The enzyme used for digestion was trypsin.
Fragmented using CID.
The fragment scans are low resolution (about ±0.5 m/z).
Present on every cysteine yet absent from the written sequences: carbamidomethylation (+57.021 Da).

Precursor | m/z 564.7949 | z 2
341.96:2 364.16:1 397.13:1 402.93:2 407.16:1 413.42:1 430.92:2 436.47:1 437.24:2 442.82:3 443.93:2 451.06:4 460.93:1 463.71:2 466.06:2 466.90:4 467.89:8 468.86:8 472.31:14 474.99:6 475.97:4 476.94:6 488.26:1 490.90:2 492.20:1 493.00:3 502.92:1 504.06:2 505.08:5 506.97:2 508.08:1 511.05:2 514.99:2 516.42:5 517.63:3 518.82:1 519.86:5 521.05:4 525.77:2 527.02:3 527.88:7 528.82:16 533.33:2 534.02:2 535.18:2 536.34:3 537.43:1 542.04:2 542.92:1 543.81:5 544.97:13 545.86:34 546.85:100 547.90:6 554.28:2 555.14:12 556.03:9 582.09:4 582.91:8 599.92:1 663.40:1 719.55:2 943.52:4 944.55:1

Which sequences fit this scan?
GKPNNAPATMK (highly likely, 90%)

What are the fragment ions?
y5 546.85, y9++ 472.31, y5 isotope 547.90, b6 582.09, b5-H2O 493.00

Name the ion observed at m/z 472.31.
m/z 472.31 represents y9++, namely the last 9 residues (PNNAPATMK), charge 2+.

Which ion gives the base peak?
At m/z 546.85 the ion is y5, which denotes the last 5 residues (PATMK), charge 1+.